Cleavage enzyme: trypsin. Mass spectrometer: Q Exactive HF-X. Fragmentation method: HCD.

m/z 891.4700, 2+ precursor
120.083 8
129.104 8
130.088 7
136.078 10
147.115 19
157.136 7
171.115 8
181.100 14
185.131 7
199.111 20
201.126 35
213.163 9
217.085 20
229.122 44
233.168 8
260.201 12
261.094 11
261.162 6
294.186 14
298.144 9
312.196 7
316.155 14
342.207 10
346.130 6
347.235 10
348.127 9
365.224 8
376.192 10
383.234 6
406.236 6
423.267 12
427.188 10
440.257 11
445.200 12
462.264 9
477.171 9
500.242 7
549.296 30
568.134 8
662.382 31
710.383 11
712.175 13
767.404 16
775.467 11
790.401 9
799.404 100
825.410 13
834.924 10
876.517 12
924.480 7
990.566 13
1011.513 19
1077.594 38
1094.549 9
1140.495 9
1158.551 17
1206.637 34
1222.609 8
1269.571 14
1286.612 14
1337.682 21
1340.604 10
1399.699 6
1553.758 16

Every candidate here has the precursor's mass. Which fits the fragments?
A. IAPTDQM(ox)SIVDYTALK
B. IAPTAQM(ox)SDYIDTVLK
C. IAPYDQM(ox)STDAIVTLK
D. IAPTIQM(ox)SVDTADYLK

The answer is D. Count the b and y ions that match: 8 for A, 7 for B, 6 for C and 14 for D.

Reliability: confident, 99%
Peak annotations: 129.104 y1-H2O, 130.088 y1-NH3, 136.078 Imm-Y, 147.115 y1, 157.136 a2, 185.131 b2, 260.201 y2, 294.186 internal-PTI-H2O, 312.196 internal-PTI, 365.224 b4-H2O, 383.234 b4, 406.236 y3-NH3, 423.267 y3, 440.257 internal-PTIQ, 710.383 y6, 767.404 y14-CH4SO++, 790.401 y14-H2O++, 799.404 y14++, 825.410 y7, 834.924 y15++, 924.480 y8, 1011.513 y9, 1094.549 y10-CH4SO, 1158.551 y10, 1222.609 y11-CH4SO, 1286.612 y11, 1399.699 y12
Looks chimeric with: VESEMESNTILSDSLK, 2+, precursor 891.44. Ions: 229.122 b2, 316.155 b3, 347.235 y3, 445.200 b4, 462.264 y4, 549.296 y5, 662.382 y6, 775.467 y7, 876.517 y8, 990.566 y9, 1077.594 y10, 1206.637 y11, 1337.682 y12, 1553.758 y14